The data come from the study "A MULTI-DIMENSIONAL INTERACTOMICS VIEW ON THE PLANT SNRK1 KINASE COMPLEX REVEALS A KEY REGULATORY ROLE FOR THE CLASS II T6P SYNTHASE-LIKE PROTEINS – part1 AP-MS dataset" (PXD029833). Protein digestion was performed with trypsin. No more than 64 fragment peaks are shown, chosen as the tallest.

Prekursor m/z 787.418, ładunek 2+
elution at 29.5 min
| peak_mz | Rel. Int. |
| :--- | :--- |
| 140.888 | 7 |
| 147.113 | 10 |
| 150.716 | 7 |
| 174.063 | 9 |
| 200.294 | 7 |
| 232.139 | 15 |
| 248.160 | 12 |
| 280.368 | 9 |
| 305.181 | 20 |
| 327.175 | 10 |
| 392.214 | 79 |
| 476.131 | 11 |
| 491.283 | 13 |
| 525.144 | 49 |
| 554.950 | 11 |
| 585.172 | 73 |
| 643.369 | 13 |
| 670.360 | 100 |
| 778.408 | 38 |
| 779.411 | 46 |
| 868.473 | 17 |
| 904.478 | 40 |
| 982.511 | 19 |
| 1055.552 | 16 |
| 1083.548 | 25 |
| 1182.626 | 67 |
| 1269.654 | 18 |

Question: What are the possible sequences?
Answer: RQAVTNPTNTVSGTK (0.99)

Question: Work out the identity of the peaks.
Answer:
- b6+, 670.360
- y4+, 392.214
- b11+, 1182.626
- y9+, 904.478
- parent-H2O++, 778.408
- b10+, 1083.548
- y3+, 305.181
- b9+, 982.511
- b12+, 1269.654
- b8+, 868.473
- a10+, 1055.552
- y5+, 491.283
- y2+, 248.160
- y1+, 147.113

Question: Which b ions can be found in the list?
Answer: b6, b8, b9, b10, b11 and b12.

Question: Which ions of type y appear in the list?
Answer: y1, y2, y3, y4, y5 and y9.

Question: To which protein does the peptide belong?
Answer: Heat shock 70 kDa protein 10, mitochondrial (HSP70-10, Q9LDZ0), residues 111 to 125; number of other genes with the same peptide: 3.